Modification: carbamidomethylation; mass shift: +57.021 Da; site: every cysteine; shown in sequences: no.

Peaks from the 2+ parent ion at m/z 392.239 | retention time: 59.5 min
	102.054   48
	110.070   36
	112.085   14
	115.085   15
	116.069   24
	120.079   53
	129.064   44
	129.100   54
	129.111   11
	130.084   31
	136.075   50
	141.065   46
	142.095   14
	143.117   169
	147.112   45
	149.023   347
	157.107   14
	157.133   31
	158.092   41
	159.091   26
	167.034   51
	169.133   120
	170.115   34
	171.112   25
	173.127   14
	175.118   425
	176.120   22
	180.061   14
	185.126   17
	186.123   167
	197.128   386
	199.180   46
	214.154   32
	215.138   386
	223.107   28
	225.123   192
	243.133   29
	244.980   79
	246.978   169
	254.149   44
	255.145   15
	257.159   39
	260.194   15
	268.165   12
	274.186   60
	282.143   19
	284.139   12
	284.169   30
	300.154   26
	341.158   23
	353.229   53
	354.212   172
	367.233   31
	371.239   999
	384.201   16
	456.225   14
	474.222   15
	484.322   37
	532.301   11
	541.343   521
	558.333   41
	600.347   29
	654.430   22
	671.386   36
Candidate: ELGLPVR
Match probability: 0.99
Runners-up: none close
Modifications: none
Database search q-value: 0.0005
Observed mass: 782.463 Da
Ions assigned:
  102.054 a1
  112.085 immonium R-NH3
  143.117 int. LG-CO
  157.107 y1-H2O
  158.092 y1-NH3
  169.133 int. PV-CO
  171.112 int. LG
  175.118 y1
  176.120 y1 13C
  197.128 int. PV
  215.138 a2
  225.123 b2-H2O
  243.133 b2
  257.159 y2-NH3
  268.165 int. GLP
  274.186 y2
  282.143 b3-H2O
  300.154 b3
  353.229 y3-H2O
  354.212 y3-NH3
  367.233 int. GLPV
  371.239 y3
  484.322 y4
  541.343 y5
  654.430 y6

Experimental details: Proteolysis was carried out with trypsin. Spectra from Q Exactive, fragmentation method HCD.